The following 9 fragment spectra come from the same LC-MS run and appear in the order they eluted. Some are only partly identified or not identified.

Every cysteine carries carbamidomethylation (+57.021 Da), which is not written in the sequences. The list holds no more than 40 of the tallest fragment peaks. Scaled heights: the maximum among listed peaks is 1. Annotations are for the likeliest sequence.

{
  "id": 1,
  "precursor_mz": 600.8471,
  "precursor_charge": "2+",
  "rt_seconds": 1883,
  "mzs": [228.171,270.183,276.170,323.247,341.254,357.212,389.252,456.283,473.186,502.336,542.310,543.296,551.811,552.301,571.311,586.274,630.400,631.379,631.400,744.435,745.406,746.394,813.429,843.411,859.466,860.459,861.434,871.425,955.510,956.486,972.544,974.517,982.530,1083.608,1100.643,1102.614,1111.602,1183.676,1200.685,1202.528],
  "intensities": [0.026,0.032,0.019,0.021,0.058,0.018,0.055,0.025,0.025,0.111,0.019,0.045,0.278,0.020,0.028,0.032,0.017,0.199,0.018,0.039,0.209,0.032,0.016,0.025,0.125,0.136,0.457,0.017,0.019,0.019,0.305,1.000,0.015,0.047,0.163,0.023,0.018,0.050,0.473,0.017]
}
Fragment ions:
| m/z | ion |
|---|---|
| 276.170 | y2 +TR |
| 389.252 | y3 +I |
| 502.336 | y4 +I |
| 630.400 | y5 +Q |
| 744.435 | y6 +N |
| 859.466 | y7 +D |
| 972.544 | y8 +I |
| 1100.643 | y9 +K |
| 228.171 | b2 +VK |
| 341.254 | b3 +I |
| 456.283 | b4 +D |
| 1083.608 | y9-NH3 |
| 542.310 | y9-NH3(2+) |
| 323.247 | b3-H2O |
| 357.212 | internal KID |
| 631.400 | y5+i |
Candidate sequences:
  VKIDNQIITR isolated at M+1 [strong]
Chemical formula: C52H94N16O16 | Cleavages seen: 8 of 9

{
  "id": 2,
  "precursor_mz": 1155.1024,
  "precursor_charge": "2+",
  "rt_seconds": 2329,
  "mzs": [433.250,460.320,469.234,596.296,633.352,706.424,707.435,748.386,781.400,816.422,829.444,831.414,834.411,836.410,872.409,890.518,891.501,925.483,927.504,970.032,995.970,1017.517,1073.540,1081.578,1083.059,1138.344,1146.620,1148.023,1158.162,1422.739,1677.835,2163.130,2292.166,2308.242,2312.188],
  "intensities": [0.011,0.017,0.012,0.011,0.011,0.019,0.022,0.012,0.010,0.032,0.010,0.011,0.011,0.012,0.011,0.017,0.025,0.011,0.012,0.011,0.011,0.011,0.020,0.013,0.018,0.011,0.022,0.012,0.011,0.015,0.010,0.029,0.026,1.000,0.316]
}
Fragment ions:
| m/z | ion |
|---|---|
| 633.352 | y6 |
| 748.386 | y7 +N[Deamidated] |
| 1017.517 | y10 +PTA |
| 1422.739 | y13 +YKN |
| 816.422 | b7 |
| 781.400 | b14(2+) |
| 925.483 | y17-H2O(2+) |
| 1073.540 | b20-NH3(2+) |
Candidate sequences:
  IEQALNFAYKNPTAN[Deamidated]ISASQK [moderate]
  IEQALNFAYKNPTANISASQ[Deamidated]K [very weak]

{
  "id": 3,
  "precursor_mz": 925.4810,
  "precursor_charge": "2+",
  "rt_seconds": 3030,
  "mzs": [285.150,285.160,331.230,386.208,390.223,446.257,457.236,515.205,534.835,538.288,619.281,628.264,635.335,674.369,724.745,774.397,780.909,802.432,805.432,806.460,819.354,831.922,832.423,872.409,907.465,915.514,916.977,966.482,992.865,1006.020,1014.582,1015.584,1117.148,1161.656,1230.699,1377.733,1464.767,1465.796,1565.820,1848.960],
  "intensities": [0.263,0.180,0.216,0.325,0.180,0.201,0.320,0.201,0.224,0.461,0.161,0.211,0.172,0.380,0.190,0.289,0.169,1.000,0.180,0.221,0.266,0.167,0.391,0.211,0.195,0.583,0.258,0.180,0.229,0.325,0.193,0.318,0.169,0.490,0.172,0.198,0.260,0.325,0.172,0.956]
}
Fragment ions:
| m/z | ion |
|---|---|
| 331.230 | y3 +AIK |
| 446.257 | y4 +N[Deamidated] |
| 674.369 | y6 +LD |
| 802.432 | y7 +Q |
| 915.514 | y8 +I |
| 1014.582 | y9 +V |
| 1161.656 | y10 +F |
| 1377.733 | y12 +TD |
| 1464.767 | y13 +S |
| 1565.820 | y14 +T |
| 285.160 | b3 +AVN |
| 386.208 | b4 +T |
| 774.397 | y14-H2O(2+) |
| 831.922 | y15-NH3(2+) |
| 819.354 | b8-NH3 |
| 916.977 | prec-NH3(2+) |
Candidate sequences:
  AVNTSTDFVIQLDN[Deamidated]AIK [strong]
Chemical formula: C81H132N20O29 | Cleavages seen: 10 of 16

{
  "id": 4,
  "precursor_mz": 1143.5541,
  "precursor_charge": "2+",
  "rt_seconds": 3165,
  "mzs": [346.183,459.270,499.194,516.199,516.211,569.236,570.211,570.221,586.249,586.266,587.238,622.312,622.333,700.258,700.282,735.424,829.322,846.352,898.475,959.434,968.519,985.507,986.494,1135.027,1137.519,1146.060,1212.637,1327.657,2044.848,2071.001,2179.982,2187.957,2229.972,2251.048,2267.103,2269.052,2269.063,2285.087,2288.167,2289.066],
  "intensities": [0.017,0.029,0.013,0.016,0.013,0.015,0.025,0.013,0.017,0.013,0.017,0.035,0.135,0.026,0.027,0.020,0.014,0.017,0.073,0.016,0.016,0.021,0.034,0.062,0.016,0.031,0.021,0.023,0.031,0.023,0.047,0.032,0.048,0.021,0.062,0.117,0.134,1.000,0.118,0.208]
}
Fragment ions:
| m/z | ion |
|---|---|
| 346.183 | y3 +GNR |
| 459.270 | y4 +L |
| 622.333 | y5 +Y |
| 735.424 | y6 +I |
| 898.475 | y7 +Y |
| 985.507 | y8 +S |
| 1212.637 | y10 +NL |
| 1327.657 | y11 +D |
| 2071.001 | y18 |
| 516.199 | b5 |
| 587.238 | b6 +A |
| 846.352 | b8 +MQ |
| 959.434 | b9 +I |
| 569.236 | b6-H2O |
| 570.211 | b6-NH3 |
| 700.282 | b7-H2O |
| 829.322 | b8-NH3 |
| 1135.027 | prec-NH3(2+) |
Candidate sequences:
  NTN[Deamidated]GQAMQIDNLSYIYLGNR [moderate]
  NTNGQ[Deamidated]AMQIDNLSYIYLGNR [very weak]

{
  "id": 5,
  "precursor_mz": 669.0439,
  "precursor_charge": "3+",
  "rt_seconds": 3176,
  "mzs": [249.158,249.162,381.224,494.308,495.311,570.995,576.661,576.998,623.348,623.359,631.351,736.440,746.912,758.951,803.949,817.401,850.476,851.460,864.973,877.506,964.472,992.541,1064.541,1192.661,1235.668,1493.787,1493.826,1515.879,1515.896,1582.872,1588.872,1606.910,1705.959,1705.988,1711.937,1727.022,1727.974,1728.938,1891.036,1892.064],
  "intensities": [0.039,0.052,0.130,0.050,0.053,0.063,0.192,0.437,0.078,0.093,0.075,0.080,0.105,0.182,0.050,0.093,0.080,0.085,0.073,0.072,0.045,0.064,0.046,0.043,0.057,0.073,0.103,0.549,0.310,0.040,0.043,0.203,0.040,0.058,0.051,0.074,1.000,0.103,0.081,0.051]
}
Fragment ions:
| m/z | ion |
|---|---|
| 381.224 | y3 +PHK |
| 494.308 | y4 +L |
| 623.348 | y5 +E |
| 736.440 | y6 +I |
| 851.460 | y7 +N[Deamidated] |
| 1192.661 | y10 +DLL |
| 758.951 | y13(2+) +PVK |
| 1728.938 | y15 +PN[Deamidated] |
| 864.973 | y15(2+) |
| 1711.937 | y15-NH3 |
| 1493.787 | b13-H2O |
| 803.949 | b14-H2O(2+) |
| 249.162 | a2 |
Candidate sequences:
  IYPN[Deamidated]PVKDLLN[Deamidated]IELPHK [moderate]
  IYPNPVKDLLN[Deamidated]IELPHK isolated at M+1 [very weak]

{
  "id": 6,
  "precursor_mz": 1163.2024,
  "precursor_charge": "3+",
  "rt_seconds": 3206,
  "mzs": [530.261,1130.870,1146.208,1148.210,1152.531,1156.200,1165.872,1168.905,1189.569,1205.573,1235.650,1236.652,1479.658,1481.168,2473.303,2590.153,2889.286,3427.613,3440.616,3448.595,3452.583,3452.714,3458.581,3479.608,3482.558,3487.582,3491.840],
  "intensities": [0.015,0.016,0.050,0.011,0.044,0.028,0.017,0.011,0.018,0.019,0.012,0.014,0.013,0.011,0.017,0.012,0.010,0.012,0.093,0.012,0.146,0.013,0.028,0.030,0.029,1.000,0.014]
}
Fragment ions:
| m/z | ion |
|---|---|
| 2590.153 | y22 |
| 1479.658 | y26(2+) |
| 530.261 | b7 |
| 3487.582 | prec |
Candidate sequences:
  GVTGSGAPVGDPFDIDYVAHEMGHQ[Deamidated]FGANHTFR [very weak]
  GVTGSGAPVGDPFDIDYVAHEMGHQFGAN[Deamidated]HTFR [very weak]

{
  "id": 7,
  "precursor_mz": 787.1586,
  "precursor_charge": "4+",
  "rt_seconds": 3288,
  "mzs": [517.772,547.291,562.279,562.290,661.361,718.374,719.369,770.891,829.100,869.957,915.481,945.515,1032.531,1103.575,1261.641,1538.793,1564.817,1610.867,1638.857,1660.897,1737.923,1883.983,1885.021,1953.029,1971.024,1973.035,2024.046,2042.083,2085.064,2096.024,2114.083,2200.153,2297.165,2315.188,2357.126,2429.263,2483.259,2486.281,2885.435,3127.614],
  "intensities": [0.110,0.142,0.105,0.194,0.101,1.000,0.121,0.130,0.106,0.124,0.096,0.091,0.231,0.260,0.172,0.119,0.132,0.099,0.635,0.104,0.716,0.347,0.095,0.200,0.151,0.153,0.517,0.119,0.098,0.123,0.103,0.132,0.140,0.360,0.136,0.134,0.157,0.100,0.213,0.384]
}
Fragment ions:
| m/z | ion |
|---|---|
| 562.279 | y5 |
| 661.361 | y6 +V |
| 718.374 | y7 +G |
| 945.515 | y9 +NL |
| 1032.531 | y10 +S |
| 1103.575 | y11 +A |
| 1261.641 | y13 +SA |
| 1638.857 | b15 |
| 1737.923 | b16 +V |
| 1885.021 | b17 +F |
| 2114.083 | b20 +SAA |
| 2315.188 | b22 +SN |
| 829.100 | b24(3+) +LG |
| 2297.165 | b22-H2O |
| 1610.867 | a15 |
Candidate sequences:
  IKPSTVHSAFQIDN[Deamidated]VVFSAASNLGVADQTK [weak]
  IKPSTVHSAFQ[Deamidated]IDNVVFSAASNLGVADQTK [very weak]

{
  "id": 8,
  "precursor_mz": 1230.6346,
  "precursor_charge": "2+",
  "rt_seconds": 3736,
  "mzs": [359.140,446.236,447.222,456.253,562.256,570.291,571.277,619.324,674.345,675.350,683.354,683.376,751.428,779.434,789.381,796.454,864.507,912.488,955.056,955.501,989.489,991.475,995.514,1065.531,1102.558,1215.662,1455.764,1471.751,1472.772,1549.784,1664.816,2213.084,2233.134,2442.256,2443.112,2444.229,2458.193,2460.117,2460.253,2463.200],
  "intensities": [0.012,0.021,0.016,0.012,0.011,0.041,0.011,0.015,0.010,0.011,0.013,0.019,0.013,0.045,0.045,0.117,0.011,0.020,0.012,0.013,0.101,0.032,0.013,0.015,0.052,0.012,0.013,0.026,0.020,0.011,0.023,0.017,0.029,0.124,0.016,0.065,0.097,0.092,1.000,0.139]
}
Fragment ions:
| m/z | ion |
|---|---|
| 446.236 | y4 |
| 674.345 | y6 +LD |
| 789.381 | y7 +D |
| 989.489 | y9 +SL |
| 1102.558 | y10 +I |
| 1215.662 | y11 +L |
| 1549.784 | y14 +GNY |
| 1664.816 | y15 +N[Deamidated] |
| 2233.134 | y20 |
| 570.291 | b5 |
| 683.376 | b6 +L |
| 796.454 | b7 +I |
| 779.434 | b7-NH3 |
| 1065.531 | b10-NH3 |
| 2460.253 | prec |
Candidate sequences:
  LNVNELIN[Deamidated]GNYLISLDLDNGQK [very strong]
Chemical formula: C107H174N28O38 | Cleavages seen: 11 of 21

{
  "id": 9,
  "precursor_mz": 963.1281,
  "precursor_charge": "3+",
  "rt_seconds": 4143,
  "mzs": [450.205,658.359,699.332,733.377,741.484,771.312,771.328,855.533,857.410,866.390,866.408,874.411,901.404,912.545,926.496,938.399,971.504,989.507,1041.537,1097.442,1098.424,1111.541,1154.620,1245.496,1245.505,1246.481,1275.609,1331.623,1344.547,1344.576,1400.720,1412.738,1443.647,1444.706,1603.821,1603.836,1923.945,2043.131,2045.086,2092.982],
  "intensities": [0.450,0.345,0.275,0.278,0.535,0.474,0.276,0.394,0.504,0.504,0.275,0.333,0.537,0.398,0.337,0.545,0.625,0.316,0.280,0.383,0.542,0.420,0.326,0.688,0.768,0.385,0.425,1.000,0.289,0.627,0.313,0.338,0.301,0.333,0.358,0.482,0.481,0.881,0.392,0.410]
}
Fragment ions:
| m/z | ion |
|---|---|
| 938.399 | y8 |
| 1098.424 | y9 +C |
| 1245.505 | y10 +F |
| 1344.576 | y11 +V |
| 901.404 | b8 |
| 1111.541 | b10 +PL |
| 1331.623 | b12 +YG |
| 1444.706 | b13 +L |
Candidate sequences:
  VQ[Deamidated]MDAIQNPLYGLVVFCTDCFGPNK [very weak]
  VQMDAIQN[Deamidated]PLYGLVVFCTDCFGPNK [very weak]
  VQMDAIQ[Deamidated]NPLYGLVVFCTDCFGPNK [very weak]

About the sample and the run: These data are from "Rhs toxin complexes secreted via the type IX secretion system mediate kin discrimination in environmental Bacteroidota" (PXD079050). The sample was obtained from Chryseobacterium nematophagum. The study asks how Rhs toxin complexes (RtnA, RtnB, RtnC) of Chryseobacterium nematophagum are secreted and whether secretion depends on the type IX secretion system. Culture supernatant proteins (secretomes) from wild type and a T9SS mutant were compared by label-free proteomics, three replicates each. Experimental condition: material: culture supernatant (secreted proteins); genotype: wild type; time: overnight culture; extract: TCA precipitation. The digest was prepared with trypsin. Instrument of acquisition: timsTOF HT.